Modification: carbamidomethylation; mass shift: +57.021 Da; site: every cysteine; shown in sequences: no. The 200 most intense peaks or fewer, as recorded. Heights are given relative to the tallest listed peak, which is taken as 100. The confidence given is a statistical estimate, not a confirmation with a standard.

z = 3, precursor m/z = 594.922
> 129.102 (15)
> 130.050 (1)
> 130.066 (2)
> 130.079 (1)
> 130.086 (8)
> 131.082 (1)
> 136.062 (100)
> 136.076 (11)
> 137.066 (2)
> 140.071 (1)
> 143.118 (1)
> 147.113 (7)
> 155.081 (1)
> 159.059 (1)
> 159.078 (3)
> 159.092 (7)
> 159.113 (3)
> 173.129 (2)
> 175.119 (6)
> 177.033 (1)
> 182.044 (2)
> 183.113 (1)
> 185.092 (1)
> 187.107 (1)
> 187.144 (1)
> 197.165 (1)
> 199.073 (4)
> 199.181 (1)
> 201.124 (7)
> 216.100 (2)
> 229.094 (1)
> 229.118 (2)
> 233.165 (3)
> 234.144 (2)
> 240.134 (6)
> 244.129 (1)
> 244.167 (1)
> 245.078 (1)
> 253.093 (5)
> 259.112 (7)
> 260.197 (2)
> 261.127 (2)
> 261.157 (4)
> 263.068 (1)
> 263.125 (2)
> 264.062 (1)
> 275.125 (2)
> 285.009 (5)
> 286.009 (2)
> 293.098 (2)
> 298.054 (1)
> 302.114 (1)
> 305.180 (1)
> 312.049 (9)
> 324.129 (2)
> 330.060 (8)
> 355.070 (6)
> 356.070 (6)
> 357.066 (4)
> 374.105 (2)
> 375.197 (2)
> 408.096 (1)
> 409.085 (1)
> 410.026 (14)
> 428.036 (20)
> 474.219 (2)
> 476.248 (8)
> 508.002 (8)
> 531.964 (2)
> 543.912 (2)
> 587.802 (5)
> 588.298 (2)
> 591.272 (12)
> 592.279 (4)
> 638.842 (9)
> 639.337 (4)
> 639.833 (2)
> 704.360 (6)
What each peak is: 129.102 = y1-H2O+; 130.086 = y1-NH3+; 131.082 = y2++; 147.113 = y1+; 159.078 = b2+; 159.092 = imm. W; 240.134 = b3-H2O+; 244.129 = y2-NH3+; 261.157 = y2+; 375.197 = y3+; 476.248 = y4+; 591.272 = y5+; 592.279 = y5+ iso1; 704.360 = y6+
Candidates:
#1 ASVEDWEDM[Oxidation]IDTNNK (confident, 99%)
PTMs: oxidation on M9; Monoisotopic mass: 1781.7414 Da; Explained intensity: 21%; Bond coverage: 7 of 14; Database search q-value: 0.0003; Stretches of unproven order: A1-S2, V3-M9

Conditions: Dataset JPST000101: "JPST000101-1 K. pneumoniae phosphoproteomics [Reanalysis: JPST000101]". The biological source of the sample is Klebsiella pneumoniae. Phosphoproteomics of bacteria using a phosphopeptide enrichment protocol designed to identify over 1000 phosphopeptides from a single bacterial sample, used to define serine/threonine phosphorylation motifs. Conditions of this sample: extract: phosphopeptide enrichment. Protease: trypsin. The instrument was TripleTOF 5600.